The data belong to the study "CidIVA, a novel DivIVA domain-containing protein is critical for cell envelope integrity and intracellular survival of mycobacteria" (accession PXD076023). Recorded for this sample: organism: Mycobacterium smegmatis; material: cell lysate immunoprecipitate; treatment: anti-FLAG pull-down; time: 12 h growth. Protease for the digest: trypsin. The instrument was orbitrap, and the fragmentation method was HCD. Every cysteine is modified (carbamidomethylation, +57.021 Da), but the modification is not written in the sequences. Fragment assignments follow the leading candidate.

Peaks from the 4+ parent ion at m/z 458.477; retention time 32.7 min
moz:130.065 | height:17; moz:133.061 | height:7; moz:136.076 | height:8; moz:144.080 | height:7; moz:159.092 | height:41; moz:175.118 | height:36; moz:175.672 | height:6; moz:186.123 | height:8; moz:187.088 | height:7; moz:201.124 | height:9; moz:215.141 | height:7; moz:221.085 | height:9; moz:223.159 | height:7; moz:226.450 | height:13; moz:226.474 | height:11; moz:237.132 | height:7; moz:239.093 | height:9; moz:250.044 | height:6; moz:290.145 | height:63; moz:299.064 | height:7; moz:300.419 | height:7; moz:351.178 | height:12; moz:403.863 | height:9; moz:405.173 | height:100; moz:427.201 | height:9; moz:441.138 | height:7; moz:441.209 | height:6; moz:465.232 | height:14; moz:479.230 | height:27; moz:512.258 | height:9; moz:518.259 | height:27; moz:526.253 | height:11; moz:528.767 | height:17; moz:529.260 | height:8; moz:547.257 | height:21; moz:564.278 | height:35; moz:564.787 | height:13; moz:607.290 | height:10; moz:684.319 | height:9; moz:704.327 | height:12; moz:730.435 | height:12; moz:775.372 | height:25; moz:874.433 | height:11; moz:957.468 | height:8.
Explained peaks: 175.118 is y1; 290.145 is y2; 405.173 is y3; 518.259 is y4; 704.327 is y5; 775.372 is y6; 874.433 is y7; 607.290 is y10(2+); 684.319 is y12(2+); 351.178 is b3; 957.468 is b9; 479.230 is b9(2+); 528.767 is b10(2+); 564.278 is b11(2+); 186.123 is a2; 159.092 is imm. W
Peptide: NVHIGPSDHVAWLDDR, probability 0.99
Monoisotopic mass: 1829.8809 Da
Matched intensity: 63%
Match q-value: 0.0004